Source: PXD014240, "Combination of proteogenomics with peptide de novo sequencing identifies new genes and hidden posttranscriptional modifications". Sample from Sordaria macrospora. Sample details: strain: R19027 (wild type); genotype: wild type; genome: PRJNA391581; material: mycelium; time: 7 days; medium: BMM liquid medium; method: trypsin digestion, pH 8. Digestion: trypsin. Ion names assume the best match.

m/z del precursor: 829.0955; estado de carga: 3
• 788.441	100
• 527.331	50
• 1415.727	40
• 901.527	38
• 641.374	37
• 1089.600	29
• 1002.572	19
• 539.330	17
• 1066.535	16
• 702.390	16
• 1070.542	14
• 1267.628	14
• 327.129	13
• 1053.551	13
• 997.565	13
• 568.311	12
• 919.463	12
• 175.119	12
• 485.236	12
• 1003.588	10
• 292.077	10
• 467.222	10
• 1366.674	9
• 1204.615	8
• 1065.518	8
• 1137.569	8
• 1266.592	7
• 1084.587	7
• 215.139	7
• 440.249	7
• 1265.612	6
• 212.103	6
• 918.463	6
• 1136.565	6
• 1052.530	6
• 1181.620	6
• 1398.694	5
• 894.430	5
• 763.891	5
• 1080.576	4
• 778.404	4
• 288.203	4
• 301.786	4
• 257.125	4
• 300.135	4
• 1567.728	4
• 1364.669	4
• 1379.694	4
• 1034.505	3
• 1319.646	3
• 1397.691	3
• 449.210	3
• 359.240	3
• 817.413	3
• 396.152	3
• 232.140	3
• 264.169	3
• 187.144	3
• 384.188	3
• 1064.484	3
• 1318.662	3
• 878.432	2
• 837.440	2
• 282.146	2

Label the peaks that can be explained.
y1 175.119
y2 288.203
y3 359.240
y5 527.331
y5(2+) 264.169
y6 641.374
y7 788.441
y8 901.527
y9 1002.572
y10 1089.600
y11 1204.615
y12 1318.662
y13 1415.727
y21(2+) 1136.565
b11 1070.542
y13-NH3 1398.694
y14-NH3(2+) 763.891
b5-H2O 384.188
b6-H2O 485.236
b11-H2O 1052.530
b16-NH3 1567.728
TL-CO internal 187.144
PN internal 212.103
TL internal 215.139
QQ internal 257.125
PND internal 327.129
PTLQ internal 440.249
PTLQQ internal 568.311

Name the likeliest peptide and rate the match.
1) GVGTSTPTLQQPNDSTIFNPAAIR (0.99)

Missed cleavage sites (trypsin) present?
Missed cleavages: none.

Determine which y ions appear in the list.
y1, y2, y3, y5, y6, y7, y8, y9, y10, y11, y12, y13 and y21.

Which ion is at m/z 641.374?
That's y6 at m/z 641.374, in other words the last 6 residues (NPAAIR), charge 1+.